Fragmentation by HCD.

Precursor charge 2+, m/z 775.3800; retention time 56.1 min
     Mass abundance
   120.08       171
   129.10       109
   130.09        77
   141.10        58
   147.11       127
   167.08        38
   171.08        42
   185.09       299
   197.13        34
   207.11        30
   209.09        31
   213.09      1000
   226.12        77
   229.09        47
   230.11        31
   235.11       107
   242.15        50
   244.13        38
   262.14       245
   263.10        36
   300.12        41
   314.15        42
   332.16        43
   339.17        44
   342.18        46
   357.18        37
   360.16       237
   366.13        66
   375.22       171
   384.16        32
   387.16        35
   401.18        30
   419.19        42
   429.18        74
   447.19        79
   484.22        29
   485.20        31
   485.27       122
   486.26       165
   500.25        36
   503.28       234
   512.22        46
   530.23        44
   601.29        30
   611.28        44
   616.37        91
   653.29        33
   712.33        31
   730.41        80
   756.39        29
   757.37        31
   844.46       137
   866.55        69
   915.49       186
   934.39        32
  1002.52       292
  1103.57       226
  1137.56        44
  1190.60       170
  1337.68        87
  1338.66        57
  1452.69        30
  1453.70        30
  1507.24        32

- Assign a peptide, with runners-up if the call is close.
  PDFSTSANNIQIDK (confidence 0.99)

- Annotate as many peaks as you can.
  147.11 y1, 262.14 y2, 375.22 y3, 503.28 y4, 616.37 y5, 730.41 y6, 844.46 y7, 915.49 y8, 1002.52 y9, 1103.57 y10, 1190.60 y11, 1337.68 y12, 1452.69 y13, 213.09 b2, 360.16 b3, 447.19 b4, 934.39 b9, 129.10 y1-18, 130.09 y1-17, 244.13 y2-18, 485.27 y4-18, 486.26 y4-17, 429.18 b4-18, 530.23 b5-18, 185.09 a2, 332.16 a3, 419.19 a4, 207.11 int. FS-28, 229.09 int. NN, 235.11 int. FS, 242.15 int. IQ, 263.10 int. DF, 342.18 int. NNI, 357.18 int. QID, 387.16 int. SANN, 120.08 Imm-F, 1453.70 y13+i

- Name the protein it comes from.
  N-acetylgalactosamine kinase (GALK2, Q01415), residues 89 to 102.

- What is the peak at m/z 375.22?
  Ion y3 is the peak at m/z 375.22: the last 3 residues (IDK), charge 1+.

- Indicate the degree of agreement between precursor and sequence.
  Taking 775.3783 as the calculated m/z, the error equals +2.2 ppm.